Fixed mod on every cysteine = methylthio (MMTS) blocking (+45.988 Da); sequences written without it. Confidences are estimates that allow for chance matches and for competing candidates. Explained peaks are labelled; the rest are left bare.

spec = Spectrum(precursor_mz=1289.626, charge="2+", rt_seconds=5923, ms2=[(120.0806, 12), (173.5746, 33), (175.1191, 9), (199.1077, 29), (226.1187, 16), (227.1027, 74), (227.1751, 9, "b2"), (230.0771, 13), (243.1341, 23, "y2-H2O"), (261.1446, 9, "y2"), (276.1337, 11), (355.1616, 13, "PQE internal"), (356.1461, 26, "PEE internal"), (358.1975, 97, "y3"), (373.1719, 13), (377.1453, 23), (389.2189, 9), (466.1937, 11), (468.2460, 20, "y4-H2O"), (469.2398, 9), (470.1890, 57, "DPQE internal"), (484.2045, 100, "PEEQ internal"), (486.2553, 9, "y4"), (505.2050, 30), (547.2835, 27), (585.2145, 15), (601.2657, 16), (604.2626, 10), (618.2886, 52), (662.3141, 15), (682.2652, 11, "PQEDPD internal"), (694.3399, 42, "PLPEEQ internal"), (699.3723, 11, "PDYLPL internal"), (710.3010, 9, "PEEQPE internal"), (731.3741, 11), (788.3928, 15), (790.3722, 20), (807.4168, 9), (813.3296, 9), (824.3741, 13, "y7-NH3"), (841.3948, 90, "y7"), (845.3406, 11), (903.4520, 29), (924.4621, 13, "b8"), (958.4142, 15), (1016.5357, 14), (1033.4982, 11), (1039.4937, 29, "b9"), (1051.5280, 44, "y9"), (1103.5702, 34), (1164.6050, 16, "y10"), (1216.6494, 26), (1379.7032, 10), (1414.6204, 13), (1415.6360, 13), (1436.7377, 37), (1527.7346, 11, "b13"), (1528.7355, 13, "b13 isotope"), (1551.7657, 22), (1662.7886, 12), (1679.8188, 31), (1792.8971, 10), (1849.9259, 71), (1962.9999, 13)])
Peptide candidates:
1. LLLDDPQEDPDYLPLPEEQPEL (confidence 0.90)
Elemental formula: C116H176N24O42 | Monoisotopic mass: 2577.2374 Da | Explained intensity: 44% | Backbone bonds with an ion: 9 of 21 | Taxon: Mus musculus | Order taken from the database: L3-E8, P10-Y12, P14-L15, P16-E18, E21-L22

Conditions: The sample under study is from Mus musculus. The sample: material: lacrimal gland; strain: BALB/c; health: healthy control; time: 38 weeks of age; extract: urea lysate, S-Trap tryptic digest. The digestion used trypsin. Tandem mass spectra were obtained on Orbitrap Fusion ETD by means of HCD fragmentation.